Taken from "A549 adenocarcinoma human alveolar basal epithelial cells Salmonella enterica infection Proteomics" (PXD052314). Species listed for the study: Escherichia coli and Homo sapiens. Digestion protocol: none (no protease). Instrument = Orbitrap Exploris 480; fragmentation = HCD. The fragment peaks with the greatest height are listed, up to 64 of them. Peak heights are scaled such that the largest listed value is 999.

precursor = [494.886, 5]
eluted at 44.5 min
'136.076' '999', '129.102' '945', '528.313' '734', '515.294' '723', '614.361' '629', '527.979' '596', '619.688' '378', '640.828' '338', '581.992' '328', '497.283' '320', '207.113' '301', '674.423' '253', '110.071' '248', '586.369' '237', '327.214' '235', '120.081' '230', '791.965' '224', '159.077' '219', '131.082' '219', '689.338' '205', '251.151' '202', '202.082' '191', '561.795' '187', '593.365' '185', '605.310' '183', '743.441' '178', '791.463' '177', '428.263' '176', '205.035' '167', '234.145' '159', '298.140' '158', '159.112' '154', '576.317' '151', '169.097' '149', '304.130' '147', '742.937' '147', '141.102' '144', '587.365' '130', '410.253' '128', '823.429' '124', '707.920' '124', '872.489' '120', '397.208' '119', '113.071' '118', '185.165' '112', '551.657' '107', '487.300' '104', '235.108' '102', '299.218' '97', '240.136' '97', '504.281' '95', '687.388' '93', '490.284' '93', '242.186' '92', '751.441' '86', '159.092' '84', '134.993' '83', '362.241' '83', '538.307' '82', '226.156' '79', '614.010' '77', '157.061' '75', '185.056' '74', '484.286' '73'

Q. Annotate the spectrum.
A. y4+++ 159.112 | y2 234.145 | a3 299.218 | b3 327.214 | y3 362.241 | b4-H2O 410.253 | b4 428.263 | int. INQK 484.286 | a5 487.300 | b5-H2O 497.283 | b5 515.294 | y15+++ 581.992 | a6 586.369 | b6 614.361 | y16+++ 619.688 | y6 674.423 | y12++ 687.388 | y13++ 751.441 | y15++ 872.489

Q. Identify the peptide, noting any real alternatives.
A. RGLTSVINQKLKDDEVAQLKKS (prob. 99%)

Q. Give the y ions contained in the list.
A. y2, y3, y4, y6, y12, y13, y15 and y16.

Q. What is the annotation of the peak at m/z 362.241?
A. The peak at m/z 362.241 is y3: the last 3 residues (KKS), charge 1+.